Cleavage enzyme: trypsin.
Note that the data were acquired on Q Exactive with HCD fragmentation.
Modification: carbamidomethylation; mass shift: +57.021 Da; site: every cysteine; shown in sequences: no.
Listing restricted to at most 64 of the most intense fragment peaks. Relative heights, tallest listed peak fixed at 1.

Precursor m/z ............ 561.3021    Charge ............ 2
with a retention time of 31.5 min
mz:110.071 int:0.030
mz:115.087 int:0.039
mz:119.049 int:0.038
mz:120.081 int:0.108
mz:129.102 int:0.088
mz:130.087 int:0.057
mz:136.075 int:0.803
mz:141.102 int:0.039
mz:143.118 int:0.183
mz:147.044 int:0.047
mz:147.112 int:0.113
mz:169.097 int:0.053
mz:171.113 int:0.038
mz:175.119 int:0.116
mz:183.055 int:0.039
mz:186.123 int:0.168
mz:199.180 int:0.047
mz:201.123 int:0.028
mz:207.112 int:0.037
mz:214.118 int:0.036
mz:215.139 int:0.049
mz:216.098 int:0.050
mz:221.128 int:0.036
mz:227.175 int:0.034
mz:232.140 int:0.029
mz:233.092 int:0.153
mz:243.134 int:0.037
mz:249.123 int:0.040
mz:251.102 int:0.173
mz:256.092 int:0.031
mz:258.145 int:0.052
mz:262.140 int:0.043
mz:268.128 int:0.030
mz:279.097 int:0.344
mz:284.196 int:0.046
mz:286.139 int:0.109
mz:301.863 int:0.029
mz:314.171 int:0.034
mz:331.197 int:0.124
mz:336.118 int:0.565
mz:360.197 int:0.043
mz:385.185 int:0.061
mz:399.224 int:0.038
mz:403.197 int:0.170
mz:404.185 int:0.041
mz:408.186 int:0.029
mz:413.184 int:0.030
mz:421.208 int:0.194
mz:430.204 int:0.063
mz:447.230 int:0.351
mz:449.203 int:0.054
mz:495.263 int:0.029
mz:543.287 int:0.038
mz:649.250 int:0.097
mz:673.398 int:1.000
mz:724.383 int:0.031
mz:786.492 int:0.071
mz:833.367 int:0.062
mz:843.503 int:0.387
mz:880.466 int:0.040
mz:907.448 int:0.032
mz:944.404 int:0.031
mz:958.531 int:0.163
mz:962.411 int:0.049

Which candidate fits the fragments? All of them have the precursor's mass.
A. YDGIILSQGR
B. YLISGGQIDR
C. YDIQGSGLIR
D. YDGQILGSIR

A. Matched ions (b and y): 10 for A, 2 for B, 4 for C and 6 for D.

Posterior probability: 99%
Peak annotations: 136.075: immonium Y; 143.118: internal GI-CO; 171.113: internal GI; 175.119: y1; 199.180: internal II-CO; 201.123: internal LS; 216.098: internal SQ; 227.175: internal II; 232.140: y2; 251.102: a2; 279.097: b2; 284.196: internal GII; 286.139: internal DGI; 336.118: b3; 360.197: y3; 399.224: internal DGII; 421.208: a4; 430.204: y4-NH3; 447.230: y4; 449.203: b4; 543.287: y5-NH3; 673.398: y6; 843.503: y8; 958.531: y9